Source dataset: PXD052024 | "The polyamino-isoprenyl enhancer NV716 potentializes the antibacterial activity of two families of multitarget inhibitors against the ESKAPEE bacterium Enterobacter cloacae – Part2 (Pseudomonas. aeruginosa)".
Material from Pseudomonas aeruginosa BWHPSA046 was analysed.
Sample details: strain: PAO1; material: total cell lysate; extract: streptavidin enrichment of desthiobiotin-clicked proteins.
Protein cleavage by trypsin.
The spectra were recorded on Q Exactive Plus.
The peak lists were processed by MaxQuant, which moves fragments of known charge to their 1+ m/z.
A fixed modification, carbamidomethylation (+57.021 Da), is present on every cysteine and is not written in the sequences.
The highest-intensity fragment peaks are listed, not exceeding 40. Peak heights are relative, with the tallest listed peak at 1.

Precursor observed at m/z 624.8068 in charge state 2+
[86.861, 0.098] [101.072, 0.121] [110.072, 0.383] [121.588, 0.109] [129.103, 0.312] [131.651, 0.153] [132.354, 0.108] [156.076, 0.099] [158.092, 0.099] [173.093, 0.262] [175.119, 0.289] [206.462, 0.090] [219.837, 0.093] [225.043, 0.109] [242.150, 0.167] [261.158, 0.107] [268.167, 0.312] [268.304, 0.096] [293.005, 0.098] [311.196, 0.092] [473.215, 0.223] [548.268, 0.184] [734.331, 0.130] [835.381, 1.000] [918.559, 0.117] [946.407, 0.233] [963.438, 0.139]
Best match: ATIQTGETDANK
Match probability: 0.99
Chemical formula: C50H85N15O22 | Matched intensity: 61% | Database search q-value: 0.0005 | Observed mass: 1247.599 Da | Residues the ladder does not order: A1-T2, G6-E7, T8-A10, N11-K12
Assignments:
y2 +NK 261.16
y5 +TDA 548.27
y7 +GE 734.33
y8 +T 835.38
y9 +Q 963.44
b2 +AT 173.09
y1-H2O 129.10
y9-NH3 946.41
y9-H2O(2+) 473.22
b3-H2O 268.17
internal-IQ 242.15
Imm-Q 101.07